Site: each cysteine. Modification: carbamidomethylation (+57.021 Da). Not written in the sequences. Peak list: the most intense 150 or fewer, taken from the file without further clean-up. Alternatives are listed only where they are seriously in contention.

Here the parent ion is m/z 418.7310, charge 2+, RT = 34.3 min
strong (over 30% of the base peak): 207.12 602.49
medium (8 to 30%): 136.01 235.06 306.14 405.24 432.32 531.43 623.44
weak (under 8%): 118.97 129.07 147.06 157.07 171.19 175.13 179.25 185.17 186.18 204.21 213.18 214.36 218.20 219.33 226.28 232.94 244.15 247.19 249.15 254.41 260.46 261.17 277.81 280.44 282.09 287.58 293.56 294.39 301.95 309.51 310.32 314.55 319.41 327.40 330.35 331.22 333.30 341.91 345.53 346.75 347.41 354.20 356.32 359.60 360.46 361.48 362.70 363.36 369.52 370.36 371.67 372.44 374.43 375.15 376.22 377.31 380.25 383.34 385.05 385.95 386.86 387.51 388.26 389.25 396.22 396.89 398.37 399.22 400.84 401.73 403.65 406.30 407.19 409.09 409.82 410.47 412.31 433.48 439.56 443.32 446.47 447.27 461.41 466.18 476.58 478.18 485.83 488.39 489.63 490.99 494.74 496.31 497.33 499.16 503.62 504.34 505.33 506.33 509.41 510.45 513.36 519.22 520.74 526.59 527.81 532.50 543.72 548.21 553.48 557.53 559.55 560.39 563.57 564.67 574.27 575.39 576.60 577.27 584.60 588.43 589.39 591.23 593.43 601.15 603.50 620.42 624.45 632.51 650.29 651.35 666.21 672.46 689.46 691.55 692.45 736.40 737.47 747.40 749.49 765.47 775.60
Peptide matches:
1. AYAVTSPK, 99%
Mass error: +4.2 ppm
Matched intensity: 81%
Bond coverage: 5 of 7
Ions assigned: 136.01 = imm Y | 207.12 = a2 | 235.06 = b2 | 306.14 = b3 | 331.22 = y3 | 377.31 = a4 | 383.34 = y7 2+ | 405.24 = b4 | 406.30 = b4 13C | 409.82 = precursor-H2O 2+ | 432.32 = y4 | 433.48 = y4 13C | 488.39 = b5-H2O | 506.33 = b5 | 531.43 = y5 | 532.50 = y5 13C | 602.49 = y6 | 603.50 = y6 13C

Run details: Bacteroids purified from nodules, proteins acetone-precipitated, reduced, alkylated, digested with trypsin/Lys-C, spiked with Hi3 Phos B standard; nanoACQUITY UPLC 100 min gradient, LTQ-Orbitrap. The digestion used trypsin. The instrument was LTQ Orbitrap, and the fragmentation method was CID. MS2 resolution: low (0.5 m/z tolerance).